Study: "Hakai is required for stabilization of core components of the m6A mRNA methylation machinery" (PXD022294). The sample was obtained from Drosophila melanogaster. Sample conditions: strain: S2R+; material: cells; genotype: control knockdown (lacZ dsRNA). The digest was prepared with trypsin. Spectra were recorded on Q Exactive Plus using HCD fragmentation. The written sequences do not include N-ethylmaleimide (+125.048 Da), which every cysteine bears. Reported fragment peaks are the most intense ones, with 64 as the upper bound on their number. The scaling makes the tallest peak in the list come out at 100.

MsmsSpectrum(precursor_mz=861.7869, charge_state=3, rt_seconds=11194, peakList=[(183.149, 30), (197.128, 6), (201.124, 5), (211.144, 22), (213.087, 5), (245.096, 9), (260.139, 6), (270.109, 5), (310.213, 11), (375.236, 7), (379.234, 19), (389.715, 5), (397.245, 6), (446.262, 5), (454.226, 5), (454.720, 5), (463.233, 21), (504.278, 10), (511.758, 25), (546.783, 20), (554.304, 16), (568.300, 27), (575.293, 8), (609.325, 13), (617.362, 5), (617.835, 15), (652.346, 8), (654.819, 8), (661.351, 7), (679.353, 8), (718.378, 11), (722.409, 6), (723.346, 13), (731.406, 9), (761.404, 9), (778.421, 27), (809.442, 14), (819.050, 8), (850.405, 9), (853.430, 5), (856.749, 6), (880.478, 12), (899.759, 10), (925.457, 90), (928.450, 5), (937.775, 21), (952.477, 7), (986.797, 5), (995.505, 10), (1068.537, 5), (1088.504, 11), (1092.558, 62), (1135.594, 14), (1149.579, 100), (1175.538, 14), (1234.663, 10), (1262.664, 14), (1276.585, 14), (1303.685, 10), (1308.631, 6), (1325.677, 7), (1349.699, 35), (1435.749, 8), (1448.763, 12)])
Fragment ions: y4 (446.26), y5 +Y (609.33), y6 +L (722.41), y7 +S (809.44), y8 +A (880.48), y9 +D (995.51), y10 +P (1092.56), y10++ (546.78), y11 +G (1149.58), y11++ (575.29), y12 +I (1262.66), y13 +S (1349.70), y14 +V (1448.76), b6 (679.35), b7 +V (778.42), b7++ (389.72), b8 +M[+15.9949] (925.46), b8++ (463.23), b9++ +P (511.76), b10 +L (1135.59), b10++ (568.30), b11 +V (1234.66), b11++ (617.84), b12++ +S (661.35), b8-H2O++ (454.23), b8-NH3++ (454.72), b12-H2O (1303.69), b12-H2O++ (652.35), internal-PL-CO (183.15), internal-SI (201.12), internal-PL (211.14), internal-PD (213.09), internal-M[+15.9949]P (245.10), internal-GPD (270.11), internal-PLV (310.21), internal-PLVS (397.25)
Ranking: {"SVLHNQVM[+15.9949]PLVSIGPDASLYDAIK": "99%"}
Precursor mass error: -1.0 ppm
Intensity explained: 72%
Cleavages seen: 15 of 23
Measured neutral mass: 2582.339 Da
Stretches of unproven order: S1-Q6, D21-K24